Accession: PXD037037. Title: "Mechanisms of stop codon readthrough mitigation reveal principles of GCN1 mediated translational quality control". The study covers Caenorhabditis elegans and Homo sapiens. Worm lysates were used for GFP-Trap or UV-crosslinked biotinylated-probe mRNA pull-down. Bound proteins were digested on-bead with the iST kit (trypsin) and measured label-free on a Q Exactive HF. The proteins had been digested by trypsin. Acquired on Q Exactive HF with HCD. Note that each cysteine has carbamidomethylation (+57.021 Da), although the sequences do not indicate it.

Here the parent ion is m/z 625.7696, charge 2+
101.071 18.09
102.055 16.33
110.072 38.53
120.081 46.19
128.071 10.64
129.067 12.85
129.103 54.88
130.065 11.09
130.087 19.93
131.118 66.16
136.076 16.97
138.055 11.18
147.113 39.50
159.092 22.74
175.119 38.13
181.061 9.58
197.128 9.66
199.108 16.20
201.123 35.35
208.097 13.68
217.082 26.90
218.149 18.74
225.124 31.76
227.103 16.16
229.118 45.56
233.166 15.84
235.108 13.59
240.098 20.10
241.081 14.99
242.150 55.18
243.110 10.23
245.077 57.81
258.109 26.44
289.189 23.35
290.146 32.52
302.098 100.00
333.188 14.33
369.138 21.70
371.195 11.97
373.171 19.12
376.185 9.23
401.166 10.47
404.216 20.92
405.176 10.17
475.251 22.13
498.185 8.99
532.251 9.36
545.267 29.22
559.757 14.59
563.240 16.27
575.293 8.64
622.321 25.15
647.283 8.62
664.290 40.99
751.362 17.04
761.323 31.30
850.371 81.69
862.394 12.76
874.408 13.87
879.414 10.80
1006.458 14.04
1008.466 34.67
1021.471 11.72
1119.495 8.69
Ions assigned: imm E (102.055) | imm W (159.092) | y1 (175.119) | a2 (217.082) | b2 (245.077) | y2 (290.146) | b3 (302.098) | a4 (373.171) | b4 (401.166) | y3 (405.176) | y5 (563.240) | y6 (664.290) | y7 (850.371) | y9 (1006.458)
Best candidate: DEGVWTASDDR
Estimated probability: 0.99
Modified residues: none | Calculated mass: 1249.5211 Da | Backbone bonds with an ion: 8 of 10 | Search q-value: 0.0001 | Protein match: WD repeat and FYVE domain-containing protein 2 (wdfy-2, Q18964) | Residues: 43-53 | Protein's organism: Caenorhabditis elegans | Precursor neutral mass: 1249.525 Da